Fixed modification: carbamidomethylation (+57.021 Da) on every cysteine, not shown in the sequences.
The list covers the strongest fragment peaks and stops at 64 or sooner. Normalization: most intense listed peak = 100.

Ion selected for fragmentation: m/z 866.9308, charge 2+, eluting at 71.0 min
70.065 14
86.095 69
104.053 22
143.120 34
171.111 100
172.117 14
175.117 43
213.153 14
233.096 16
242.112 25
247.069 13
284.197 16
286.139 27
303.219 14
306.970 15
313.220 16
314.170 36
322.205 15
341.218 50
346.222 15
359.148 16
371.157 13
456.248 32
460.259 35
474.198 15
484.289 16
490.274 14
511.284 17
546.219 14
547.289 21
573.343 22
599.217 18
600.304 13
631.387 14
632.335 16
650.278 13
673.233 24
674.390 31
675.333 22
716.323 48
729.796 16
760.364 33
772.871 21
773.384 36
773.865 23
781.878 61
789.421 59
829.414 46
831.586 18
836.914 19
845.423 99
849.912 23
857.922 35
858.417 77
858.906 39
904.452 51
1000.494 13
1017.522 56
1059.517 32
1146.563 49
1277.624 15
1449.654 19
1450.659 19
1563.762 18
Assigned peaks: [(175.12, "y1 +R"), (346.22, "y2 +K[+43.0058]"), (460.26, "y3 +N"), (573.34, "y4 +L"), (674.39, "y5 +T"), (789.42, "y6 +D"), (904.45, "y7 +D"), (1017.52, "y8 +L"), (1146.56, "y9 +E"), (1277.62, "y10 +M"), (1449.65, "y12 +GD"), (781.88, "y13++ +L"), (171.11, "b2 +AV"), (284.20, "b3 +L"), (341.22, "b4 +G"), (456.25, "b5 +D"), (716.32, "b7 +ME"), (829.41, "b8 +L"), (1000.49, "y8-NH3"), (772.87, "y13-H2O++"), (143.12, "a2"), (313.22, "a4"), (857.92, "prec-H2O++"), (858.42, "prec-NH3++"), (286.14, "int LGD"), (86.10, "imm. L/I"), (104.05, "imm. M"), (1450.66, "y12 isotope")]
Assignment: AVLGDMELDDTLNK[+43.0058]R
Confidence: 0.90
Runners-up: -
Modified residues: carbamylation on K14
Error: +0.5 ppm
Bonds covered: 13 of 14
Source protein: Phosphoesterase (hflC, I3R2N0)
Protein positions: 130-144

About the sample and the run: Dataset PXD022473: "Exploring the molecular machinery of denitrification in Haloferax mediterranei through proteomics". The sample was taken from Haloferax mediterranei ATCC 33500. Experimental condition: strain: R-4 (ATCC 33500); material: membrane fraction (detergent micelles); genotype: wild type; treatment: anaerobic with 50 mM nitrate (denitrifying); time: 6 days anaerobic incubation; medium: 20% salt water with 0.5% yeast extract; extract: Triton X-100 solubilised membrane proteins; method: reversed-phase peptide LC, positive ESI QTOF, Auto MS/MS. Proteolytic enzyme: trypsin. MS/MS fragmentation: CID.